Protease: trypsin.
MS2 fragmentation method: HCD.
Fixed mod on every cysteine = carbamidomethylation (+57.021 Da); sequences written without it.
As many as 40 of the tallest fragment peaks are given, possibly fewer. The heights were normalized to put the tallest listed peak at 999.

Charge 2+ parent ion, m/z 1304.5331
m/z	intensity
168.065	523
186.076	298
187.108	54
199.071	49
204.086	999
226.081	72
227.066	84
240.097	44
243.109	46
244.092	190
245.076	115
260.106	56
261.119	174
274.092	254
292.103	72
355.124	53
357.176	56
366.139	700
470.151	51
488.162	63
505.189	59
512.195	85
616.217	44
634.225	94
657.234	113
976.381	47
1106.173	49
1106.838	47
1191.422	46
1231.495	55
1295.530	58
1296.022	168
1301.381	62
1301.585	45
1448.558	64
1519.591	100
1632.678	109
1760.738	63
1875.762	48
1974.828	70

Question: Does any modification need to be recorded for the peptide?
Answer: Negative.

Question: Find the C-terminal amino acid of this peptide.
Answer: It is glutamine (Q).

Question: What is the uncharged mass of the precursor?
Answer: The neutral mass is 2607.052 Da, from (m/z − 1.00728) × 2.

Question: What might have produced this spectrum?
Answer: SDMQGDGEEQNKEALQDVEDENQ
Conf.: 99%

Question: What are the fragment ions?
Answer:
m/z 261.119: y2
m/z 505.189: y4
m/z 976.381: y8
m/z 1191.422: b11
m/z 1448.558: b13
m/z 1519.591: b14
m/z 1632.678: b15
m/z 1760.738: b16
m/z 1875.762: b17
m/z 1974.828: b18
m/z 1231.495: b22^2
m/z 243.109: y2-H2O
m/z 244.092: y2-NH3
m/z 488.162: y4-NH3
m/z 616.217: y5-H2O
m/z 1295.530: p-H2O^2
m/z 1296.022: p-NH3^2
m/z 357.176: internal-LQD

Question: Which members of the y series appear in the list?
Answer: y2, y4 and y8.

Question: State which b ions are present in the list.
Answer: b11, b13, b14, b15, b16, b17, b18 and b22.